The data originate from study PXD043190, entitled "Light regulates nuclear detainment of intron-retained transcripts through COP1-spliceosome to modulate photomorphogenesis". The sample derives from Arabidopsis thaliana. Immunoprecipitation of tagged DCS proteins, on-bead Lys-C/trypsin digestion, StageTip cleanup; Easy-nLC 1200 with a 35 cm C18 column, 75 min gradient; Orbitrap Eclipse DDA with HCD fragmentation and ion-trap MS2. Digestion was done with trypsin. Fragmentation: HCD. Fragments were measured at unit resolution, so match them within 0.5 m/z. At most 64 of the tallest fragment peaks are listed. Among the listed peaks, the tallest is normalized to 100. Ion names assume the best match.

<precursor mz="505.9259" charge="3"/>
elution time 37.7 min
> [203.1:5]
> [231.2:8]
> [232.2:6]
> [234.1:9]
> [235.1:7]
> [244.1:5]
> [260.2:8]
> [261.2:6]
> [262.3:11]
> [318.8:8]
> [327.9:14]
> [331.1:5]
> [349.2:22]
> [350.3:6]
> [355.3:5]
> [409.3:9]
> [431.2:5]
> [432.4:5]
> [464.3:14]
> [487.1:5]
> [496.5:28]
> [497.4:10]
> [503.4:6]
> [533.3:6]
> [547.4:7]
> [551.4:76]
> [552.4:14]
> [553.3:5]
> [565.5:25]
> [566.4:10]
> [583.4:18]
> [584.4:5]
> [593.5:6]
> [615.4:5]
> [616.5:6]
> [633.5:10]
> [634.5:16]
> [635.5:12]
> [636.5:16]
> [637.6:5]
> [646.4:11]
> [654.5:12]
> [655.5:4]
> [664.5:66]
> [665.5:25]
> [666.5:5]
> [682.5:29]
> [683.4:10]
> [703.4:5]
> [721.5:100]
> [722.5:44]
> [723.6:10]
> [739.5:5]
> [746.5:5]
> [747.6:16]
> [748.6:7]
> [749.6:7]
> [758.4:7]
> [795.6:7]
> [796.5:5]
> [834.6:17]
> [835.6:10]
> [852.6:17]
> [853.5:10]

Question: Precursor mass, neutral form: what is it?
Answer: Result 1514.756 Da; calc: (m/z − 1.00728) × 3.

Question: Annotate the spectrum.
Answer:
| m/z | ion |
|---|---|
| 262.3 | y2 +DK |
| 349.2 | y3 +S |
| 464.3 | y4 +D |
| 551.4 | y5 +S |
| 664.5 | y6 +L |
| 721.5 | y7 +G |
| 834.6 | y8 +L |
| 409.3 | b4 |
| 496.5 | b5 +S |
| 583.4 | b6 +S |
| 682.5 | b7 +V |
| 795.6 | b8 +L |
| 852.6 | b9 +G |
| 646.4 | y6-H2O |
| 703.4 | y7-H2O |
| 565.5 | b6-H2O |
| 350.3 | y3 M+1 |
| 497.4 | b5 M+1 |
| 552.4 | y5 M+1 |
| 566.4 | b6-H2O M+1 |
| 665.5 | y6 M+1 |
| 683.4 | b7 M+1 |
| 722.5 | y7 M+1 |
| 796.5 | b8 M+1 |
| 835.6 | y8 M+1 |
| 853.5 | b9 M+1 |

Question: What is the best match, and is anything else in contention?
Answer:
1. SALHSSVLGLSDSDK [near certain, 99%]

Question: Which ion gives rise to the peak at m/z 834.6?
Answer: It is y8 at m/z 834.6: the last 8 residues (LGLSDSDK), charge 1+.

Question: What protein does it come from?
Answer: Nucleic acid-binding, OB-fold-like protein (At2g40660, Q93VB0), residues 105 to 119 (other genes whose proteins hold it: 4).

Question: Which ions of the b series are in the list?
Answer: b4, b5, b6, b7, b8 and b9.